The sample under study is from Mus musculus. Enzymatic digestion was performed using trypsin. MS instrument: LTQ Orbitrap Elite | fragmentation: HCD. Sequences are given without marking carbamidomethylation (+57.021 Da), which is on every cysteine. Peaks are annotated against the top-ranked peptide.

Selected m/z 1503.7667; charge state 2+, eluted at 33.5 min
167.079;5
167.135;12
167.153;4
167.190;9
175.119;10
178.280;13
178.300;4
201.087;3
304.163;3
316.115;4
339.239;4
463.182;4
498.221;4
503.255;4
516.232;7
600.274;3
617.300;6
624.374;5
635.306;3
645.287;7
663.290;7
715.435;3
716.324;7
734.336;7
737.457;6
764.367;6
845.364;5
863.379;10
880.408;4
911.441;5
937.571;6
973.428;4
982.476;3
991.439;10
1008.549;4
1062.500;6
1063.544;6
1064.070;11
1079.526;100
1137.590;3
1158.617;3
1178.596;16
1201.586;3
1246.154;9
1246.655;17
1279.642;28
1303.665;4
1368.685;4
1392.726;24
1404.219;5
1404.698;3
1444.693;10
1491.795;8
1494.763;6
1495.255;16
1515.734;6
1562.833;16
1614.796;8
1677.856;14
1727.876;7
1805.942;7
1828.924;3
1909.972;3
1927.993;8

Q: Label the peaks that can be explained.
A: 175.12 y1, 304.16 y2, 503.26 y4, 617.30 y5, 764.37 y6, 911.44 y7, 982.48 y8, 1079.53 y9, 1178.60 y10, 1279.64 y11, 1392.73 y12, 1491.80 y13, 1562.83 y14, 1677.86 y15, 1805.94 y16, 1008.55 y18^2+, 1246.15 y22^2+, 1303.67 y23^2+, 516.23 b5, 734.34 b7, 863.38 b8, 991.44 b9, 1201.59 b11, 1444.69 b13, 1515.73 b14, 1614.80 b15, 1727.88 b16, 1828.92 b17, 1927.99 b18, 600.27 y5-NH3, 1062.50 y9-NH3, 1064.07 y19-NH3^2+, 498.22 b5-H2O, 645.29 b6-H2O, 716.32 b7-H2O, 845.36 b8-H2O, 973.43 b9-H2O, 1909.97 b18-H2O, 1494.76 precursor-H2O^2+, 1495.26 precursor-NH3^2+, 201.09 internal AE, 316.12 internal AED, 339.24 internal PIK, 463.18 internal AEDF, 624.37 internal PIKDAV, 1246.66 y22^2+ isotope

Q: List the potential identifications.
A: SLAEDFAEQPIKDAVITVPAFFNQAER
Conf.: very high